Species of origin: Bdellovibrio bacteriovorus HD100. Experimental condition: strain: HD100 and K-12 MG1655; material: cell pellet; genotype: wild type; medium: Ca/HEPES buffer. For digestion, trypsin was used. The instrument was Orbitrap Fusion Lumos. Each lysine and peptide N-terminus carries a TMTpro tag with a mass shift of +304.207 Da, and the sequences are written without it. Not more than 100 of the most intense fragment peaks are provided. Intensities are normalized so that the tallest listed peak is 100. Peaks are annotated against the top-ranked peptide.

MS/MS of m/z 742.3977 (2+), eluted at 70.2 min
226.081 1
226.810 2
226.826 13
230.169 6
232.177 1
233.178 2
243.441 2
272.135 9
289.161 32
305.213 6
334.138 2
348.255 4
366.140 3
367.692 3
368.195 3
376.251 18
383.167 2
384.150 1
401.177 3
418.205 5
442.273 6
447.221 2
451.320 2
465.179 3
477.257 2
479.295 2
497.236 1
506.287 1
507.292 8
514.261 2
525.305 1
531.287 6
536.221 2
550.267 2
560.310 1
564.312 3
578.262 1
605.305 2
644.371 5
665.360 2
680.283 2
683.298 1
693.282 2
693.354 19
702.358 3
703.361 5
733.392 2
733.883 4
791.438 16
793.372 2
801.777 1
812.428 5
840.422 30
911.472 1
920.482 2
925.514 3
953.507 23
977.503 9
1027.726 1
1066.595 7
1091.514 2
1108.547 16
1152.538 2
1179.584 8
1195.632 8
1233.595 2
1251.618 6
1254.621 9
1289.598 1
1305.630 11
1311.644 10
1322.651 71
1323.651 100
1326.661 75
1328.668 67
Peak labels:
ion	m/z
y2-NH3	272.135
y2	289.161
intact tag	305.213
internal-GEF	334.138
a1	348.255
b1	376.251
y3-NH3	401.177
y3	418.205
internal-GEFI	447.221
internal-MGEF	465.179
a2	479.295
b2	507.292
y4-NH3	514.261
y4	531.287
b3	564.312
y5	644.371
a4	665.360
b4	693.354
prec-H2O 2+	733.392
prec-NH3 2+	733.883
y6	791.438
a5	812.428
b5	840.422
y7	920.482
a6	925.514
b6	953.507
y8	977.503
b7	1066.595
y9-NH3	1091.514
y9	1108.547
b8	1195.632
Sequences that fit: {"AMGEFIIENR": "99%"}
Molecular formula: C59[13C]7H107N15[15N]2O19S | Explained intensity: 37% | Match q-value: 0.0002 | Organism: Bdellovibrio bacteriovorus | Residues the ladder does not order: N9-R10